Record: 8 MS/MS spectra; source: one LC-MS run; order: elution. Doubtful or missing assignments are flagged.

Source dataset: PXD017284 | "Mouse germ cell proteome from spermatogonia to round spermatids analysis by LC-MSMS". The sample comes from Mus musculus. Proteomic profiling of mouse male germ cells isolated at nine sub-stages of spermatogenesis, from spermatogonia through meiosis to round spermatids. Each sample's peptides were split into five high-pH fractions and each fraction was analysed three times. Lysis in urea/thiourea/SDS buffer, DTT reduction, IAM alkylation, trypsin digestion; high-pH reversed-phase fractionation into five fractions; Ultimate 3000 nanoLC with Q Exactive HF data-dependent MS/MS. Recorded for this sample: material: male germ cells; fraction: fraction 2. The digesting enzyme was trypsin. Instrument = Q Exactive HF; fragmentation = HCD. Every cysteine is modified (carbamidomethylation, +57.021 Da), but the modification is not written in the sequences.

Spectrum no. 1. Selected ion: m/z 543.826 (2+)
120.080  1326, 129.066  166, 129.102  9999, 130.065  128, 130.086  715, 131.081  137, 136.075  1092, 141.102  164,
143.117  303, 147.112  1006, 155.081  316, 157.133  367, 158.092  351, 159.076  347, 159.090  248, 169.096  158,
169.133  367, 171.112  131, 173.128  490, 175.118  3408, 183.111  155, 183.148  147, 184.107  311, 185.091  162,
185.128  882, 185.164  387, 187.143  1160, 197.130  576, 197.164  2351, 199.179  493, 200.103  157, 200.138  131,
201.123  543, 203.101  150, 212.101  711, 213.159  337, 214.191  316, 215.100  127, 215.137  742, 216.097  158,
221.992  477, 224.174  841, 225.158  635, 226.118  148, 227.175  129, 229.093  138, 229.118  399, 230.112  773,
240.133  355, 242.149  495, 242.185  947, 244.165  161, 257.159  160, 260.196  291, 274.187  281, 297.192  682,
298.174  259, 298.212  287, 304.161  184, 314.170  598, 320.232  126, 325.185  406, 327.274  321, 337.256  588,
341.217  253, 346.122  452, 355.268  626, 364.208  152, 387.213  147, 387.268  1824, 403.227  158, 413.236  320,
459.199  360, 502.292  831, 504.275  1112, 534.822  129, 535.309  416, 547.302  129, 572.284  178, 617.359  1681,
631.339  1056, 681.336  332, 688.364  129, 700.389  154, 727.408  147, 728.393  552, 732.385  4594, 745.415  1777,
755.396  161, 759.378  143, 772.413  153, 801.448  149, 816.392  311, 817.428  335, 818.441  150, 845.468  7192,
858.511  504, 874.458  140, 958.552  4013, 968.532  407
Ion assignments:
* 158.092 = y1-NH3+
* 175.118 = y1+
* 214.191 = a2+
* 224.174 = b2-H2O+
* 225.158 = b2-NH3+
* 242.185 = b2+
* 257.159 = y2-NH3+
* 274.187 = y2+
* 327.274 = a3+
* 337.256 = b3-H2O+
* 346.122 = int. TED
* 355.268 = b3+
* 387.268 = y3+
* 502.292 = y4+
* 534.822 = prec-H2O++
* 535.309 = prec-NH3++
* 631.339 = y5+
* 700.389 = b6+
* 732.385 = y6+
* 845.468 = y7+
* 958.552 = y8+
Likeliest peptide: KLITEDLVR, probability 75%

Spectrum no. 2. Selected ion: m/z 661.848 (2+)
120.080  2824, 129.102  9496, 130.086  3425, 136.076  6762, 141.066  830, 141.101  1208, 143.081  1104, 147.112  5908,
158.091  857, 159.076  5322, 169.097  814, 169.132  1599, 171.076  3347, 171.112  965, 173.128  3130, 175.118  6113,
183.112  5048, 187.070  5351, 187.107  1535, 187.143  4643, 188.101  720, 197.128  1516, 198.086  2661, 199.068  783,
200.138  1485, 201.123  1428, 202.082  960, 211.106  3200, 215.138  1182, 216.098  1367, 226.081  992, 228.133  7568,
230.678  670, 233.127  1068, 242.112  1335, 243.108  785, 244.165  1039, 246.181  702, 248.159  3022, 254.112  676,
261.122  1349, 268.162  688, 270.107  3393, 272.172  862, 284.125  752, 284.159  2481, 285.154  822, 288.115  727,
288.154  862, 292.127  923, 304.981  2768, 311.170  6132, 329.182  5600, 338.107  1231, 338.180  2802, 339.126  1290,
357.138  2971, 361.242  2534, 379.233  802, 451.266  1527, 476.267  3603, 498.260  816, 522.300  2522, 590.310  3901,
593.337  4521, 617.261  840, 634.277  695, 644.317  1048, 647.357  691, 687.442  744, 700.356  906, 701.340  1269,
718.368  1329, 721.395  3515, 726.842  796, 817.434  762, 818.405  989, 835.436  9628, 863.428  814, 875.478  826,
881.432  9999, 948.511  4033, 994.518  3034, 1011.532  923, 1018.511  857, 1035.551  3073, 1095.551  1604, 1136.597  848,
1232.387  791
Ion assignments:
* 129.102 = y1-H2O+
* 130.086 = y1-NH3+
* 136.076 = imm Y
* 147.112 = y1+
* 200.138 = a2+
* 211.106 = b2-NH3+
* 228.133 = b2+
* 248.159 = y2+
* 311.170 = b3-H2O+
* 329.182 = b3+
* 361.242 = y3+
* 476.267 = y4+
* 590.310 = y5+
* 700.356 = y6-H2O+
* 701.340 = y6-NH3+
* 718.368 = y6+
* 863.428 = y7-H2O+
* 881.432 = y7+
* 994.518 = y8+
* 1095.551 = y9+
Likeliest peptide: LNTIYQNN[Deamidated]LTK, probability 90%; else LNTIYQN[Deamidated]NLTK, probability 5%
Modified residues: deamidation on N8; Formula: C58H95N15O20

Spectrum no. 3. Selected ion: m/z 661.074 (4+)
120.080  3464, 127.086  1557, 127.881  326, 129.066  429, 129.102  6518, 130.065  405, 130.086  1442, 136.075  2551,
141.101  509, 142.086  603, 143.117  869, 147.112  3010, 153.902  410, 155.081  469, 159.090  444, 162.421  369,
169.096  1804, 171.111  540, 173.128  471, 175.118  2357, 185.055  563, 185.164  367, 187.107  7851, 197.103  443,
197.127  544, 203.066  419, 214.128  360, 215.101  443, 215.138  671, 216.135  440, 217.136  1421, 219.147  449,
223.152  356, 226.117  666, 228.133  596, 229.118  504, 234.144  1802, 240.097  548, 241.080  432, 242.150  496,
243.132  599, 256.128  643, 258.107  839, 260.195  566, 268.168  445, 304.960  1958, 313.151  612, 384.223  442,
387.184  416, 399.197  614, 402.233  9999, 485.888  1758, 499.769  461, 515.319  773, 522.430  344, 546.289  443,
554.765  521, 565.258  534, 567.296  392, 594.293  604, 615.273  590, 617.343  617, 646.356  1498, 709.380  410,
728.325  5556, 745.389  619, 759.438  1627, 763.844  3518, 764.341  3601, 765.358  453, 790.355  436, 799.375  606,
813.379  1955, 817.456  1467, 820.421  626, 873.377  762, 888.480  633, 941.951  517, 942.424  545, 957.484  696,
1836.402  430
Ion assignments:
* 120.080 = imm F
* 127.086 = int. PG-CO
* 129.102 = y1-H2O+
* 130.086 = y1-NH3+
* 141.101 = int. PA-CO
* 143.117 = int. AV-CO
* 147.112 = y1+
* 155.081 = int. PG
* 169.096 = int. PA
* 171.111 = int. AV
* 197.103 = b2-NH3+
* 214.128 = b2+
* 215.138 = int. EI-CO
* 216.135 = y2-H2O+
* 226.117 = int. APG
* 228.133 = int. VQ
* 234.144 = y2+
* 240.097 = int. QE-H2O
* 243.132 = int. EI
* 256.128 = int. PAS
* 258.107 = int. QE
* 384.223 = y4-H2O+
* 402.233 = y4+
* 485.888 = b15+++
* 499.769 = y9-H2O++
* 515.319 = y5+
* 565.258 = b11++
* 646.356 = y6+
* 728.325 = b15++
* 759.438 = y7+
* 763.844 = b16++
* 764.341 = b16++ isotope
* 813.379 = b17++
* 820.421 = b8+
* 888.480 = y8+
* 957.484 = b9+
Likeliest peptide: GRPAPGFHHGDGPGN[Deamidated]AVQEIMIPASK, probability 90%
Modified residues: deamidation on N15; Formula: C115H177N35O35S

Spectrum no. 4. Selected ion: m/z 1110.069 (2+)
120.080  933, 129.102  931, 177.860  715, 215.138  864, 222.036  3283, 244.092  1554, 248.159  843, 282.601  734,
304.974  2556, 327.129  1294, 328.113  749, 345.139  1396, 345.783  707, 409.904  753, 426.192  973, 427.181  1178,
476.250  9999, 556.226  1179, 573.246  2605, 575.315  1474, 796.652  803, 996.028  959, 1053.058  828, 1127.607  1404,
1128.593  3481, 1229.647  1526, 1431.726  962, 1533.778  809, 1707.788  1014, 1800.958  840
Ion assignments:
* 129.102 = y1-H2O+
* 215.138 = int. IT
* 244.092 = b2+
* 248.159 = y2+
* 327.129 = b3-H2O+
* 328.113 = b3-NH3+
* 345.139 = b3+
* 426.192 = b4-H2O+
* 427.181 = b4-NH3+
* 476.250 = y4+
* 556.226 = b5-NH3+
* 573.246 = b5+
* 575.315 = y5+
* 1127.607 = y11+
Likeliest peptide: QDTVEITTTTPSTPAVVPMTK selected as M+2, probability 90%
Modified residues: none; Formula: C95H161N23O35S

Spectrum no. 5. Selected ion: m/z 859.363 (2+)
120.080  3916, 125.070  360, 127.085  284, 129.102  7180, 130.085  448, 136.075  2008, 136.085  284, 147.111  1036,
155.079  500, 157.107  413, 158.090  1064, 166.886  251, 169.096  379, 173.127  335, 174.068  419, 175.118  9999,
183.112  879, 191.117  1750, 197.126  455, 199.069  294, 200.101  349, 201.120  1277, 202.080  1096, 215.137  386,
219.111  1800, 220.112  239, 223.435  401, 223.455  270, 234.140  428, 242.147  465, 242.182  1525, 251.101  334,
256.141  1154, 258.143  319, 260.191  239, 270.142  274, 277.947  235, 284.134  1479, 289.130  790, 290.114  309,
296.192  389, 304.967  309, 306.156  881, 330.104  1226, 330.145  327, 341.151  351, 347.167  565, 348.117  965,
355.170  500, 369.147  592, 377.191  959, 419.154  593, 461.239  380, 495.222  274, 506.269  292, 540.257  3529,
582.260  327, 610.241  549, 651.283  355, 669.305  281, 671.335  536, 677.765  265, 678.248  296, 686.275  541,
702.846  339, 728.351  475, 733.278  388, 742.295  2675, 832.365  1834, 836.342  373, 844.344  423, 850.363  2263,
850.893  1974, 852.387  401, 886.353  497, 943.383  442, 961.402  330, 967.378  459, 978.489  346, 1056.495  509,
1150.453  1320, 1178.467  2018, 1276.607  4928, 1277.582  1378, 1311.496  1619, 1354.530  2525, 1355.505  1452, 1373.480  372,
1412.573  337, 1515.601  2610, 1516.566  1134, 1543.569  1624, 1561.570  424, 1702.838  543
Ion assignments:
* 120.080 = imm F
* 136.075 = imm Y
* 157.107 = y1-H2O+
* 158.090 = y1-NH3+
* 175.118 = y1+
* 191.117 = a2+
* 219.111 = b2+
* 220.112 = b2+ isotope
* 289.130 = y2-NH3+
* 306.156 = y2+
* 330.145 = b3-NH3+
* 347.167 = b3+
* 377.191 = y3+
* 540.257 = y4+
* 651.283 = y5-H2O+
* 669.305 = y5+
* 677.765 = y11-NH3++
* 686.275 = y11++
* 832.365 = y6+
* 850.363 = prec-H2O++
* 886.353 = b8+
* 1178.467 = b10+
* 1354.530 = y11-NH3+
* 1412.573 = b12+
Likeliest peptide: FAQPGSFEYEYAMR + a sodium ion in place of a proton (+21.982 Da) (site open), probability 90%

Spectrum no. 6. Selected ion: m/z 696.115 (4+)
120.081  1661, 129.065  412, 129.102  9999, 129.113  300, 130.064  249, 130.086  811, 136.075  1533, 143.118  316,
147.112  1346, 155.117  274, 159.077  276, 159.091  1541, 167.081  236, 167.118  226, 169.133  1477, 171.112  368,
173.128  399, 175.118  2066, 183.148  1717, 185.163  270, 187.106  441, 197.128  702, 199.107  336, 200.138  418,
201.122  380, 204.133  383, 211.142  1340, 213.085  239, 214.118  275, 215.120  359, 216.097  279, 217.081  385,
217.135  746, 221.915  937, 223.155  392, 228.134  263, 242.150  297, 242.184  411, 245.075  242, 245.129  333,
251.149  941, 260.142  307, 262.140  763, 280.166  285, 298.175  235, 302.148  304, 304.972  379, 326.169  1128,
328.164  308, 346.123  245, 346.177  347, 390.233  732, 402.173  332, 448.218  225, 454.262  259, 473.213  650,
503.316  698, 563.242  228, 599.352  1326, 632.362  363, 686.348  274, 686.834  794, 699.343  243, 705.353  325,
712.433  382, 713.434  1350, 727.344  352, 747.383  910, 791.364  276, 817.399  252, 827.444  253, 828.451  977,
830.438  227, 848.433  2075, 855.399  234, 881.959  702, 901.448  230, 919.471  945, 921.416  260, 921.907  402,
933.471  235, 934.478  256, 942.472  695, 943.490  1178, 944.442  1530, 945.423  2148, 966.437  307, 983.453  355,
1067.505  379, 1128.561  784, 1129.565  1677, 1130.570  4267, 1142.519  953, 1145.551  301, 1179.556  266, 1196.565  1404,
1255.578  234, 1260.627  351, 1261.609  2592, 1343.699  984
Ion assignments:
* 129.102 = y1-H2O+
* 130.086 = y1-NH3+
* 147.112 = y1+
* 183.148 = a2+
* 187.106 = y3-NH3++
* 211.142 = b2+
* 262.140 = y2+
* 326.169 = int. PID
* 346.123 = int. TDE
* 390.233 = y3+
* 454.262 = int. KPID
* 503.316 = y4+
* 632.362 = y5+
* 699.343 = a6+
* 727.344 = b6+
* 747.383 = y6+
* 848.433 = y7+
* 855.399 = b7+
* 881.959 = b15++
* 901.448 = y8-H2O+
* 919.471 = y8+
* 966.437 = b8-NH3+
* 983.453 = b8+
* 1130.570 = b20-H2O++
* 1179.556 = b10-NH3+
* 1196.565 = b10+
* 1343.699 = y12+
Likeliest peptide: IPINCEQQVNLKPIDVATDEIKDK selected as M+1, probability 99%
Modified residues: only the fixed ones; Formula: C120H202N32O41S

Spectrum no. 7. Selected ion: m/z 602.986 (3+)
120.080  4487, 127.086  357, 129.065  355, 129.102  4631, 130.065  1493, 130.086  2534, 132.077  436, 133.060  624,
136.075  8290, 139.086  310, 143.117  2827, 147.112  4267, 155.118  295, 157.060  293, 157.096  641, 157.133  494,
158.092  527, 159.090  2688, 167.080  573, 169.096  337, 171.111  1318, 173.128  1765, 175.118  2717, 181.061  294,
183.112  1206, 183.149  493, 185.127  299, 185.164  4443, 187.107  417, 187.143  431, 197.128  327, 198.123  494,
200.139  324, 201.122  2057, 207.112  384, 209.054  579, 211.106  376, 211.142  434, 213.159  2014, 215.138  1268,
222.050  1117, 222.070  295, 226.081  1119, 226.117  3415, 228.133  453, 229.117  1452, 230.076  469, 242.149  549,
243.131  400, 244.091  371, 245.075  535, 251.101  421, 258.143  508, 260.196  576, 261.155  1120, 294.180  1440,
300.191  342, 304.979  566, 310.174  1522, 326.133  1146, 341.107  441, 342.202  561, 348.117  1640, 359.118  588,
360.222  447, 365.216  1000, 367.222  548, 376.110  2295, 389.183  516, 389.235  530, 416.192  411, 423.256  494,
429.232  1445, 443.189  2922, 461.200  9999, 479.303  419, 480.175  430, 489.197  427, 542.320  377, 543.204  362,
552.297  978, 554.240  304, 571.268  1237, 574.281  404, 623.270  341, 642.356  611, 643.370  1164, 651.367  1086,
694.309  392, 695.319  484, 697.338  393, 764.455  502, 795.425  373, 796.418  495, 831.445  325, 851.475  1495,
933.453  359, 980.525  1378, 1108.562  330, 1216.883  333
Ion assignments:
* 129.102 = y1-H2O+
* 130.086 = y1-NH3+
* 136.075 = imm Y
* 147.112 = y1+
* 185.164 = a2+
* 213.159 = b2+
* 300.191 = int. SLV
* 310.174 = y2+
* 341.107 = int. EDN-H2O
* 342.202 = b3+
* 359.118 = int. EDN
* 423.256 = y3+
* 429.232 = int. SLVE
* 552.297 = y4+
* 554.240 = b5-NH3+
* 571.268 = b5+
* 651.367 = y5+
* 764.455 = y6+
* 851.475 = y7+
Likeliest peptide: LVEDNPSSLSLVEIYK selected as M+1, probability 99%
Modified residues: none; Formula: C81H132N18O28

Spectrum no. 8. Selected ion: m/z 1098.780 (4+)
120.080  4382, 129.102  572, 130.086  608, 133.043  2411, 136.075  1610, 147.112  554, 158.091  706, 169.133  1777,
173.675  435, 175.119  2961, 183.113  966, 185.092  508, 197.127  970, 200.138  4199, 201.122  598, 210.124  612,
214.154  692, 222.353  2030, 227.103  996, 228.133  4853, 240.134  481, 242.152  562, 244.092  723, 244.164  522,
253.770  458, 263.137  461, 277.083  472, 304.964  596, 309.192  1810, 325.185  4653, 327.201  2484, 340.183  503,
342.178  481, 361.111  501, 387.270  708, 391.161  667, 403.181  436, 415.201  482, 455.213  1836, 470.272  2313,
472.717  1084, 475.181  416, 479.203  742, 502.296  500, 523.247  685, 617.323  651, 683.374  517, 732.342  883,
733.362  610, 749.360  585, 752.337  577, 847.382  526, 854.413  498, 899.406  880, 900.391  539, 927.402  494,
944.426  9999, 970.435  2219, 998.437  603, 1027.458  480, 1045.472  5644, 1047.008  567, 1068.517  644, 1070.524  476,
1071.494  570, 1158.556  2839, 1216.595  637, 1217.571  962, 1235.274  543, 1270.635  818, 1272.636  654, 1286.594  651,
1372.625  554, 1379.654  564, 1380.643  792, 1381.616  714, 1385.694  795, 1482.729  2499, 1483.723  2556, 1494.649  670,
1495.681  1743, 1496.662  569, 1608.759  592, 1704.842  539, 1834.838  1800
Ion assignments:
* 120.080 = imm F
* 158.091 = y1-NH3+
* 169.133 = int. VP-CO
* 175.119 = y1+
* 183.113 = int. IS-H2O
* 197.127 = int. VP
* 200.138 = a2+
* 201.122 = int. IS
* 210.124 = b2-H2O+
* 227.103 = int. EP
* 228.133 = b2+
* 244.092 = int. NE
* 309.192 = b3-H2O+
* 325.185 = int. PNI
* 327.201 = b3+
* 342.178 = int. PPF
* 387.270 = y3+
* 391.161 = int. GEFG
* 470.272 = int. PPFK
* 472.717 = y8++
* 502.296 = y4+
* 523.247 = y9++
* 617.323 = y5+
* 732.342 = y6+
* 733.362 = y13-NH3++
* 847.382 = y7+
* 854.413 = y15-H2O++
* 927.402 = y8-NH3+
* 944.426 = y8+
* 1027.458 = y9-H2O+
* 1045.472 = y9+
* 1158.556 = y10+
* 1385.694 = y12+
* 1482.729 = y13+
* 1483.723 = y13+ isotope
Likeliest peptide: QVVPPFKPNISGEFGLDNFDSQFTNEPVQLTPDDDDIVR selected as M+2, probability 85%
Modified residues: none; Formula: C196H293N49O66